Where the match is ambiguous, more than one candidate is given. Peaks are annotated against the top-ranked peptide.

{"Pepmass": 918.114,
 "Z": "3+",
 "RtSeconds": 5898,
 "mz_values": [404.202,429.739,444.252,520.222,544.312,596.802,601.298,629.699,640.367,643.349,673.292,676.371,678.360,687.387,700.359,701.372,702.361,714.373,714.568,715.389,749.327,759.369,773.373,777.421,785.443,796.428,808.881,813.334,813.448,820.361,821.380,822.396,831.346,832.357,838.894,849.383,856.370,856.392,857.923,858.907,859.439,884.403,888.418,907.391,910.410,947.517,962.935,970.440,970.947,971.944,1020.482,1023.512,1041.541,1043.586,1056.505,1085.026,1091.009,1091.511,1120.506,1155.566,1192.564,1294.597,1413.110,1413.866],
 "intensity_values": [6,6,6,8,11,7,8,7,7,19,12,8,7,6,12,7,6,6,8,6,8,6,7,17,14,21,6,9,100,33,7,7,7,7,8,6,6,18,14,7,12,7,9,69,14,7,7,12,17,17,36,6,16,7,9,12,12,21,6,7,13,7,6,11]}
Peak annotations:
673.292: y5
820.361: y6
907.391: y7
1020.482: y8
1091.511: y9
1192.564: y10
856.392: y14 2+
970.440: y16 2+
1091.009: y19 2+
822.396: y22 3+
643.349: b7
700.359: b8
813.448: b9
1041.541: b11
796.428: b9-NH3
520.222: internal PC[+71.0371]FT
970.947: y16 2+ iso1
Proposed peptide: VSTGVQAGIPMPC[+71.0371]FTTALSFYDGYR (confidence 0.99)
Mods: propionamide on C13
Formula: C124H186N30O37S2
Backbone bonds with an ion: 12 of 24
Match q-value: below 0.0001
Source protein: 6-phosphogluconate dehydrogenase, decarboxylating (PGD, P52209)
Observed mass: 2751.320 Da
Peptide ends: one end was not made by the enzyme
Order taken from the database: V1-T3, G4-Q6, P10-M11, P12-T15, Y21-R25

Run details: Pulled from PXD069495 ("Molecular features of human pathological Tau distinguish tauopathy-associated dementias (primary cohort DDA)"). The biological material was derived from Homo sapiens. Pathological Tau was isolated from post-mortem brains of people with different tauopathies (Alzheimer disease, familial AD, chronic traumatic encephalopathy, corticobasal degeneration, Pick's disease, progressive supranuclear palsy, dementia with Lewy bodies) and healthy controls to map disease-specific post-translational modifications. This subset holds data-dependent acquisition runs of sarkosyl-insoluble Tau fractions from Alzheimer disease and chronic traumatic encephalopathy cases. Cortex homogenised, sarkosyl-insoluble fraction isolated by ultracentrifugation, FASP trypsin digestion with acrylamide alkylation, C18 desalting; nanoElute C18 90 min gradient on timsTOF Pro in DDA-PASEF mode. Experimental condition: material: cerebral cortex; clinical group: Alzheimer disease; extract: sarkosyl-insoluble fraction. The proteins were cleaved with trypsin. Analysis was carried out on timsTOF Pro.